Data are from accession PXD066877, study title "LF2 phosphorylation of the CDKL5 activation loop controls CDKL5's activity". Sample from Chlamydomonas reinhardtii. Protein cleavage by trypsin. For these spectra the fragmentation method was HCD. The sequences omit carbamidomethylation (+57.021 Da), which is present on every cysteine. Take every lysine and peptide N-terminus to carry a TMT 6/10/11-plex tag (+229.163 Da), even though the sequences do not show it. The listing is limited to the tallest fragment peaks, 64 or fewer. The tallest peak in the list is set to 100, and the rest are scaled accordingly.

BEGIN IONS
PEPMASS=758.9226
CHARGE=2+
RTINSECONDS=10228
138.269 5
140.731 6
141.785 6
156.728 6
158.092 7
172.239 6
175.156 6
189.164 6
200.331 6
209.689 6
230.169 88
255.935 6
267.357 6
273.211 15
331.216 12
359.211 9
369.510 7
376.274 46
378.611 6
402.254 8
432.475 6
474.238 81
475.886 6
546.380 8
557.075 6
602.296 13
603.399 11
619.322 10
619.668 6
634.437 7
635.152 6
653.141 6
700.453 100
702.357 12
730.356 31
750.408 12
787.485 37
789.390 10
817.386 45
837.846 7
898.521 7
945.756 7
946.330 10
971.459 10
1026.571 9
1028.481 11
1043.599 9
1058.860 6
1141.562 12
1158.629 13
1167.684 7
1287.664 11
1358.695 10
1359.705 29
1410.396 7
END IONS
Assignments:
y1 +K 376.27
y3 +GL 546.38
y4 +G 603.40
y5 +P 700.45
y6 +S 787.49
y8 +QQ 1043.60
y9 +D 1158.63
b1 +E 359.21
b2 +D 474.24
b3 +Q 602.30
b4 +Q 730.36
b5 +S 817.39
b7 +PG 971.46
b8 +G 1028.48
b9 +L 1141.56
y7-NH3 898.52
y8-NH3 1026.57
a1 331.22
a4 702.36
a5 789.39
p-NH3++ 750.41
intact tag 230.17
Leading candidate: EDQQSPGGLK
Chance of being right: 0.99
Backbone bonds with an ion: 9 of 9 | Protein match: AAA+ ATPase domain-containing protein (CHLRE_14g627576v5, A0A2K3CYE9) | Location: 5-14 | Residues whose order the peaks leave open: none